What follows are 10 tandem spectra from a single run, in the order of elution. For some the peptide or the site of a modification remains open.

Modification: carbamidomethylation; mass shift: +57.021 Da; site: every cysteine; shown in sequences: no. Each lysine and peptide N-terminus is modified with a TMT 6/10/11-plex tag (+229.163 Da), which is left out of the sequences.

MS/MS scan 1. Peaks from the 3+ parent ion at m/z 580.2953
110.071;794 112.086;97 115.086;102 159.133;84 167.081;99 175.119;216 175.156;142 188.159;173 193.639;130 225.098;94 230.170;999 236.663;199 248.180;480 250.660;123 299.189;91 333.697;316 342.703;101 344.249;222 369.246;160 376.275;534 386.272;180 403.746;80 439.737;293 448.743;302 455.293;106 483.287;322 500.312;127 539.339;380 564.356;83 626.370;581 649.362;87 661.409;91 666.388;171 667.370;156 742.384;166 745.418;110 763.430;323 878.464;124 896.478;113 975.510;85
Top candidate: RNPS(+79.97)PDHSYK
Est. probability: 0.95
Protein: U2 small nuclear ribonucleoprotein auxiliary factor 35 kDa subunit-related protein 2 (ZRSR2, Q15696); Residues: 381-390; Precursor neutral mass: 1737.864 Da; Stretches of unproven order: none
Marked peaks: {"y1 +K": 376.28, "y2 +Y": 539.34, "y3 +S": 626.37, "y4 +H": 763.43, "y5 +D": 878.46, "y6 +P": 975.51, "b1 +R": 386.27, "b1^2+": 193.64, "b2 +N": 500.31, "b2^2+": 250.66, "b3^2+ +P": 299.19, "y4-H2O": 745.42, "b2-NH3": 483.29, "b4-H3PO4": 666.39, "b4-H3PO4^2+": 333.70, "int HS": 225.10, "imm(H)": 110.07, "imm(R-NH3)": 112.09, "whole tag": 230.17}

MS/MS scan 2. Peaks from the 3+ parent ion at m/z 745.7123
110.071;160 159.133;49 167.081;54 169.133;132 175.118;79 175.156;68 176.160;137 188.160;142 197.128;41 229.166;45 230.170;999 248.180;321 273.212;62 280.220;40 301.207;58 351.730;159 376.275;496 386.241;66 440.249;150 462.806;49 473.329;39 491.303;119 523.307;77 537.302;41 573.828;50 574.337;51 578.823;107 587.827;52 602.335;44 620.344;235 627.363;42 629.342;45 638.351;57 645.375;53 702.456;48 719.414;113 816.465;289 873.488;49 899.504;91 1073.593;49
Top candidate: KDS(+79.97)SSQTM(+15.99)PVEDK
Est. probability: 0.85
Lower-ranked matches: KDSS(+79.97)SQTM(+15.99)PVEDK (confidence 0.10); KDSSS(+79.97)QTM(+15.99)PVEDK (confidence 0.05)
Protein: Cip1-interacting zinc finger protein (CIZ1, Q9ULV3); Residues: 196-208; Precursor neutral mass: 2234.115 Da; Stretches of unproven order: K1-D2, S3-M8
Marked peaks under the best match: {"y1 +K": 376.28, "y2 +D": 491.30, "y3 +E": 620.34, "y4 +V": 719.41, "y5 +P": 816.47, "b2 +KD": 702.46, "b2^2+": 351.73, "y3-H2O": 602.34, "y6-CH4SO": 899.50, "b3-H3PO4^2+": 386.24, "b6-H3PO4": 1073.59, "b6-H3PO4^2+": 537.30, "b7-H3PO4^2+": 587.83, "whole tag": 230.17}

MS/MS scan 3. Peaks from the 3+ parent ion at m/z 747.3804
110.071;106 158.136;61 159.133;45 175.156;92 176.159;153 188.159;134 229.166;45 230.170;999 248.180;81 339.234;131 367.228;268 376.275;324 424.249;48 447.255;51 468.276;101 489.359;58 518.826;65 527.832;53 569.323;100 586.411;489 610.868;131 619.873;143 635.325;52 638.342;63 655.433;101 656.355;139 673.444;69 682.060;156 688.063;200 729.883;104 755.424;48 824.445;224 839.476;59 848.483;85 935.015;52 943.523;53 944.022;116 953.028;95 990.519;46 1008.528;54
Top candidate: HTTSVS(+79.97)PSPAGRS(+79.97)PLK
Est. probability: 0.80
Lower-ranked matches: HTTSVS(+79.97)PS(+79.97)PAGRSPLK (confidence 0.15)
Protein: Dedicator of cytokinesis protein 4 (DOCK4, Q8N1I0); Residues: 1803-1818; Precursor neutral mass: 2239.119 Da
Marked peaks under the best match: {"y1 +K": 376.28, "y2 +L": 489.36, "y3 +P": 586.41, "b1 +H": 367.23, "b2 +T": 468.28, "b3 +T": 569.32, "b4 +S": 656.36, "b5 +V": 755.42, "y4-H3PO4": 655.43, "y8-H3PO4^2+": 518.83, "y10-H3PO4^2+": 610.87, "b4-H2O": 638.34, "b6-H3PO4": 824.45, "b8-H3PO4": 1008.53, "a1": 339.23, "imm(H)": 110.07, "whole tag": 230.17}

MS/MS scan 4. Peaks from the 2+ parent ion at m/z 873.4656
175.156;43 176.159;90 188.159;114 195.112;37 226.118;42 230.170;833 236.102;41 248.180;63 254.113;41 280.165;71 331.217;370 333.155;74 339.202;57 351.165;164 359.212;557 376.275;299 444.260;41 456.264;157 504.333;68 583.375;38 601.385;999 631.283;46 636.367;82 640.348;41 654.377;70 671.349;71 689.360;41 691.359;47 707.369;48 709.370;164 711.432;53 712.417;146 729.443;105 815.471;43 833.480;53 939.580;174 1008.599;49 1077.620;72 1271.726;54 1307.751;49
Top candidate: EPPSS(+79.97)PLQPQK
Est. probability: 0.99
Protein: La-related protein 4B (LARP4B, Q92615); Residues: 660-670; Precursor neutral mass: 1744.917 Da; Stretches of unproven order: P3-S4, P6-L7
Marked peaks: {"y1 +K": 376.28, "y2 +Q": 504.33, "y3 +P": 601.39, "y4 +Q": 729.44, "y6 +PL": 939.58, "b1 +E": 359.21, "b2 +P": 456.26, "b4 +PS": 640.35, "y3-H2O": 583.38, "y4-H2O": 711.43, "y4-NH3": 712.42, "y7-H3PO4": 1008.60, "b5-H3PO4": 709.37, "a1": 331.22, "int PP": 195.11, "int QP": 226.12, "int PLQ": 339.20, "whole tag": 230.17}

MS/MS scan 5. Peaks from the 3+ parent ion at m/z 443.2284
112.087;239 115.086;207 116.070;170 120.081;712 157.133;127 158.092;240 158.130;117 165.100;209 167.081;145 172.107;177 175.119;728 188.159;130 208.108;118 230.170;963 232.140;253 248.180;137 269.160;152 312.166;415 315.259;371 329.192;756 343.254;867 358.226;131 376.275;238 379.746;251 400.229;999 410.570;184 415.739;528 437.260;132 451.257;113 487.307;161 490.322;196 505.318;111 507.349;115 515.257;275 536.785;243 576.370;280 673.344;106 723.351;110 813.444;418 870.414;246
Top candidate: LFS(+79.97)RDAPGR
Est. probability: 0.99
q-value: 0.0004; Protein: Myelin basic protein (MBP, P02686); Residues: 94-102; Precursor neutral mass: 1326.663 Da; Stretches of unproven order: S3-R4
Marked peaks: {"y1 +R": 175.12, "y2 +G": 232.14, "y3 +P": 329.19, "y3^2+": 165.10, "y4 +A": 400.23, "y5 +D": 515.26, "b1 +L": 343.25, "b2 +F": 490.32, "y1-NH3": 158.09, "y3-NH3": 312.17, "b4-H3PO4^2+": 358.23, "b5-H3PO4^2+": 415.74, "b6-H3PO4^2+": 451.26, "a1": 315.26, "parent-H3PO4^3+": 410.57, "imm(R-NH3)": 112.09, "imm(F)": 120.08, "whole tag": 230.17}

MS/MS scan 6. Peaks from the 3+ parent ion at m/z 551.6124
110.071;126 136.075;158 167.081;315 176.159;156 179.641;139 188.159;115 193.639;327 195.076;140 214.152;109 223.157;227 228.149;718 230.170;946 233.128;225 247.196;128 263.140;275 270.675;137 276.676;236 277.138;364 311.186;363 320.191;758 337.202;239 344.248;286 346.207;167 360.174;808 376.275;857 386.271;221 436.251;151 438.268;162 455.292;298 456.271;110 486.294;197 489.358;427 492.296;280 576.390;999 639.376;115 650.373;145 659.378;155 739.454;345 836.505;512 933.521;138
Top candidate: RS(+79.97)PS(+79.97)PYSLK
Est. probability: 0.99
Protein: Bromodomain and PHD finger-containing protein 3 (BRPF3, Q9ULD4); Residues: 16-24; Precursor neutral mass: 1651.815 Da; Stretches of unproven order: P3-S4
Marked peaks: {"y1 +K": 376.28, "y2 +L": 489.36, "y3 +S": 576.39, "y4 +Y": 739.45, "y5 +P": 836.51, "b1 +R": 386.27, "b1^2+": 193.64, "b2^2+ +S(+79.97)": 277.14, "b2-H3PO4": 455.29, "b2-H3PO4^2+": 228.15, "b3-H3PO4^2+": 276.68, "b4-H3PO4^2+": 360.17, "imm(Y)": 136.08, "whole tag": 230.17}

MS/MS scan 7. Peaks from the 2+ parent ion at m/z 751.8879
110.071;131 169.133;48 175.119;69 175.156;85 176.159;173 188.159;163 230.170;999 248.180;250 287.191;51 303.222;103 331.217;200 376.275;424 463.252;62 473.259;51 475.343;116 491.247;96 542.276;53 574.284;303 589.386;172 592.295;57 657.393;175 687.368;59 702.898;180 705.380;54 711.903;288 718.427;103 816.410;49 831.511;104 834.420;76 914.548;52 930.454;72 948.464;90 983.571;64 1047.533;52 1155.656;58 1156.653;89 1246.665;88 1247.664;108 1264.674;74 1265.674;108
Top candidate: TCT(+79.97)LENVK
Est. probability: 0.99
Protein: Glutamine--fructose-6-phosphate aminotransferase [isomerizing] 2 (GFPT2, O94808); Residues: 225-232; Precursor neutral mass: 1501.761 Da; Stretches of unproven order: none
Marked peaks: {"y1 +K": 376.28, "y2 +V": 475.34, "y3 +N": 589.39, "y4 +E": 718.43, "y5 +L": 831.51, "b1 +T": 331.22, "b2 +C": 491.25, "y6-H3PO4": 914.55, "b3-H3PO4": 574.28, "b4-H3PO4": 687.37, "b5-H3PO4": 816.41, "b6-H3PO4": 930.45, "a1": 303.22, "a2": 463.25, "parent-H3PO4^2+": 702.90, "whole tag": 230.17}

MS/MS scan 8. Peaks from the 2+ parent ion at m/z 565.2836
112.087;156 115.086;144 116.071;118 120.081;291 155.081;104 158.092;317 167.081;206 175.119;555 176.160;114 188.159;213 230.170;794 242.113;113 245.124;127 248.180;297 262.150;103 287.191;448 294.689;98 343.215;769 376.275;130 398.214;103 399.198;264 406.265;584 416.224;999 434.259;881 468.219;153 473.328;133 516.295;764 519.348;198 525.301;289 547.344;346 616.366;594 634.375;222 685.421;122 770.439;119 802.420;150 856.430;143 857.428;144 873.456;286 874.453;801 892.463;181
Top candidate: GFLS(+79.97)PGSR
Est. probability: 0.99
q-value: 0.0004; Protein: Telomere-associated protein RIF1 (RIF1, Q5UIP0); Residues: 2257-2264; Precursor neutral mass: 1128.553 Da; Stretches of unproven order: P5-G6
Marked peaks: {"y1 +R": 175.12, "y2 +S": 262.15, "y4 +PG": 416.22, "b1 +G": 287.19, "b2 +F": 434.26, "b3 +L": 547.34, "y1-NH3": 158.09, "y2-NH3": 245.12, "y4-H2O": 398.21, "y4-NH3": 399.20, "b4-H3PO4": 616.37, "b6-H3PO4": 770.44, "a2": 406.27, "a3": 519.35, "parent-H3PO4^2+": 516.30, "int PG": 155.08, "int PGS": 242.11, "imm(R-NH3)": 112.09, "imm(F)": 120.08, "whole tag": 230.17}

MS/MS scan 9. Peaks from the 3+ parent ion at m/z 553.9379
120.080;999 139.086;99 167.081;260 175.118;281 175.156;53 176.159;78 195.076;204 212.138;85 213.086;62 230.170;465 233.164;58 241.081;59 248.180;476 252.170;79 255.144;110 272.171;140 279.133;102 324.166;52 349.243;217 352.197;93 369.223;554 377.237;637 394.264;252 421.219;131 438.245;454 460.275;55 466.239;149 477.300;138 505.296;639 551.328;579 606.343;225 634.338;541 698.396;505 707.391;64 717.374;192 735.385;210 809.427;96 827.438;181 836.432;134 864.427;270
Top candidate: FQETEFLS(+79.97)PPR
Est. probability: 0.99
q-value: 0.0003; Protein: Lamina-associated polypeptide 2, isoform alpha (TMPO, P42166); Residues: 417-427; Precursor neutral mass: 1658.792 Da; Stretches of unproven order: F6-S8
Marked peaks: {"y1 +R": 175.12, "y2 +P": 272.17, "y3 +P": 369.22, "b1 +F": 377.24, "b2 +Q": 505.30, "b3 +E": 634.34, "b4 +T": 735.39, "b5 +E": 864.43, "y2-NH3": 255.14, "y3-NH3": 352.20, "y4-H3PO4": 438.25, "y5-H3PO4": 551.33, "y6-H3PO4": 698.40, "y7-H3PO4": 827.44, "b4-H2O": 717.37, "a1": 349.24, "a2": 477.30, "a3": 606.34, "a4": 707.39, "a5": 836.43, "imm(F)": 120.08, "whole tag": 230.17}

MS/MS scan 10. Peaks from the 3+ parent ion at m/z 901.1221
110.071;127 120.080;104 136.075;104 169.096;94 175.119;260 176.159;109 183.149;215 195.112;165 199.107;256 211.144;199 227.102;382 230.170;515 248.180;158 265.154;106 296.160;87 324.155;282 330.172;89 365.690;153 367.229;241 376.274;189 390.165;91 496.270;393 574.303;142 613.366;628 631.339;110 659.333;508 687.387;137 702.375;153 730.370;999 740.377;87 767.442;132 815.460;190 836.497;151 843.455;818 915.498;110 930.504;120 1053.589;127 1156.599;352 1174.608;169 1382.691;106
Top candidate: HEYALPLAPPEPEYAT(+79.97)PIVER
Est. probability: 0.99
Protein: Discoidin, CUB and LCCL domain-containing protein 1 (DCBLD1, Q8N8Z6); Residues: 587-607; Precursor neutral mass: 2700.344 Da; Stretches of unproven order: P6-L7, A8-T16, P17-E20
Marked peaks: {"y1 +R": 175.12, "y5": 613.37, "b1 +H": 367.23, "b2 +E": 496.27, "b3 +Y": 659.33, "b3^2+": 330.17, "b4 +A": 730.37, "b4^2+": 365.69, "b5 +L": 843.46, "b7 +PL": 1053.59, "y7-H3PO4": 767.44, "y8-H3PO4": 930.50, "y10-H3PO4": 1156.60, "y12-H3PO4": 1382.69, "y13-H3PO4^2+": 740.38, "a3": 631.34, "a4": 702.38, "a5": 815.46, "int AP": 169.10, "int LP-CO": 183.15, "int PP": 195.11, "int PE-CO": 199.11, "int LP": 211.14, "int PE": 227.10, "int PPE": 324.16, "int PEY": 390.17, "imm(H)": 110.07, "imm(Y)": 136.08, "whole tag": 230.17}

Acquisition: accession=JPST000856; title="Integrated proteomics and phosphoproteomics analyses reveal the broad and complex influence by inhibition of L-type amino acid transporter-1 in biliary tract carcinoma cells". Organism(s): Homo sapiens. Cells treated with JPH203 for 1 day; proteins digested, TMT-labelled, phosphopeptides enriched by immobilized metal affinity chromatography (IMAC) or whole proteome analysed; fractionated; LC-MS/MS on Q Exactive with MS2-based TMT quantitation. Conditions of this sample: strain: KKU-100; material: biliary tract cancer cells; extract: IMAC phosphopeptide enrichment. The proteins had been digested by trypsin. Data were collected on Q Exactive.